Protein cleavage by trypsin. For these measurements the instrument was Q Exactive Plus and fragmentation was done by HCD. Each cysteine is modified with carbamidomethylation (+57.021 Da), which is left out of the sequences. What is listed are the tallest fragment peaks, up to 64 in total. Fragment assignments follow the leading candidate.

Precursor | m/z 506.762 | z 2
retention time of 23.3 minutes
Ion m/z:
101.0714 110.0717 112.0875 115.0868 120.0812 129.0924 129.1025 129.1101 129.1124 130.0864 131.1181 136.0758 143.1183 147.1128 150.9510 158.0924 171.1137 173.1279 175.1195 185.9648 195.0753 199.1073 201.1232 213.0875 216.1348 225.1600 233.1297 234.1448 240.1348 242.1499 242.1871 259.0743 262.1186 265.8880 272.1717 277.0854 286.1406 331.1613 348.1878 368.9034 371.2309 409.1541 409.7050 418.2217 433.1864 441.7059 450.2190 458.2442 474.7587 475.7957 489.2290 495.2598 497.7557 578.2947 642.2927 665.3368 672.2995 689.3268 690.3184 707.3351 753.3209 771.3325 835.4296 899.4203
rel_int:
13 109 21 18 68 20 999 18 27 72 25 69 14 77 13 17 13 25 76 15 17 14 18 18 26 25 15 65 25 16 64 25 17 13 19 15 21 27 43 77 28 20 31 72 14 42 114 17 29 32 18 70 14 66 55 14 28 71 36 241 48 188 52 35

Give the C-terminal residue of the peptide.
Lysine, i.e. K.

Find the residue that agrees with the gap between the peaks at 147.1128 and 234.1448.
A gap of 87.0320 fits serine (S), residue mass 87.0320.

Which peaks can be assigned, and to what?
129.1025: y1-H2O, 707.3351: y6-CH4SO, 771.3325: y6, 450.2190: y7^2+, 147.1128: y1, 418.2217: y7-CH4SO^2+, 130.0864: y1-NH3, 495.2598: y4, 120.0812: immonium F, 578.2947: y5-CH4SO, 234.1448: y2, 242.1871: b2, 642.2927: y5, 835.4296: y7-CH4SO, 753.3209: y6-H2O, 348.1878: y3, 441.7059: y7-NH3^2+, 899.4203: y7, 474.7587: p-CH4SO^2+, 371.2309: b3, 331.1613: y3-NH3, 216.1348: y2-H2O, 225.1600: b2-NH3, 409.1541: M[Oxidation]FN internal, 497.7557: p-H2O^2+, 665.3368: b5

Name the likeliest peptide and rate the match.
LKEM[Oxidation]FNSK
Confidence in the match: 0.99

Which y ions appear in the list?
y1, y2, y3, y4, y5, y6 and y7.